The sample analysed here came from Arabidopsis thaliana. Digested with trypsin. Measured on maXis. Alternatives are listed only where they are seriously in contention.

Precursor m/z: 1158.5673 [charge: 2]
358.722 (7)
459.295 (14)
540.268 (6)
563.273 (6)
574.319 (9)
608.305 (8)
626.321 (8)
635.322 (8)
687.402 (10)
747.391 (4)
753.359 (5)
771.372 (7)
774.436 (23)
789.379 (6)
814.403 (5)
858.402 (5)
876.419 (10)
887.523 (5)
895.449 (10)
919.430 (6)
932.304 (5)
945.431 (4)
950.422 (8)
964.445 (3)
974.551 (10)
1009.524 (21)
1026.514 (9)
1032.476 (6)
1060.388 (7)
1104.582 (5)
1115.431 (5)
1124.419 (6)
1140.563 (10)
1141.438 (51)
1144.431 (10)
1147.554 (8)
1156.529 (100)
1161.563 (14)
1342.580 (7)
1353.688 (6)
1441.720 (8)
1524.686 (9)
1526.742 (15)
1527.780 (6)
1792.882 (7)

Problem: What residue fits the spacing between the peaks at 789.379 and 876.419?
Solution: The spacing comes out at 87.040. That corresponds to serine (S), residue mass 87.032.

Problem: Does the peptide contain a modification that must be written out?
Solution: The answer is no.

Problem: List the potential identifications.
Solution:
  TYLFTYSSSYESLSLDQLAK	near certain, 99%

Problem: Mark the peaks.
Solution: y4 459.295, y5 574.319, b5-H2O 608.305, b5 626.321, y6 687.402, b6-H2O 771.372, y7 774.436, b6 789.379, b7-H2O 858.402, b7 876.419, y8 887.523, b8-H2O 945.431, y9 974.551, y18^2+ 1026.514, b9-H2O 1032.476, b11 1342.580, y12 1353.688, b13-H2O 1524.686, y14 1527.780

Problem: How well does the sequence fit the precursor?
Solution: Calc. m/z 1158.5677, error -0.4 ppm.

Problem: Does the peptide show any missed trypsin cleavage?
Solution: Zero.

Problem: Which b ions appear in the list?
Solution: b5, b6, b7 and b11.

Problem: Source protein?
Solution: Eukaryotic translation initiation factor 3 subunit C (TIF3C1, O49160), residues 717 to 736 (other genes whose proteins hold it: 3).